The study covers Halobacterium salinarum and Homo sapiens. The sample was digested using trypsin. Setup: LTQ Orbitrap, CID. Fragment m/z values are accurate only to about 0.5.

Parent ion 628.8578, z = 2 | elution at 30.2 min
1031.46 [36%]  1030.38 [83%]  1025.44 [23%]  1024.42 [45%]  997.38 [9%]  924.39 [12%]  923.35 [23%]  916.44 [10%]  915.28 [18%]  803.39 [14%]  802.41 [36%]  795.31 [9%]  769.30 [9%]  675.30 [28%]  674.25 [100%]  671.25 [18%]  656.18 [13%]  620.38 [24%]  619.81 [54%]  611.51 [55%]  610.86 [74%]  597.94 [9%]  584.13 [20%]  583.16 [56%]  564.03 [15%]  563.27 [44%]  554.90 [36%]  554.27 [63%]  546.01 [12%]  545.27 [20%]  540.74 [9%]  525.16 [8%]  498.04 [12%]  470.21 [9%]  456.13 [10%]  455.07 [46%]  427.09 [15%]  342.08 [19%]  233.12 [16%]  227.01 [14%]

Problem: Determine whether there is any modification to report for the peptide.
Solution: No modification to report.

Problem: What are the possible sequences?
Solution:
1. ILDLKPDQTTL: 0.99

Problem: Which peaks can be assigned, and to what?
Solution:
233.12 → y2
674.25 → y6
802.41 → y7
915.28 → y8
1030.38 → y9
227.01 → b2
342.08 → b3
455.07 → b4
583.16 → b5
795.31 → b7
923.35 → b8
1024.42 → b9
656.18 → y6-H2O
427.09 → a4
563.27 → b10(2+) or y10-H2O(2+)
619.81 → precursor-H2O(2+)
456.13 → b4+i
584.13 → b5+i
675.30 → y6+i
803.39 → y7+i
916.44 → y8+i
924.39 → b8+i
1025.44 → b9+i
1031.46 → y9+i

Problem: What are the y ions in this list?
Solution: y2, y6, y7, y8 and y9.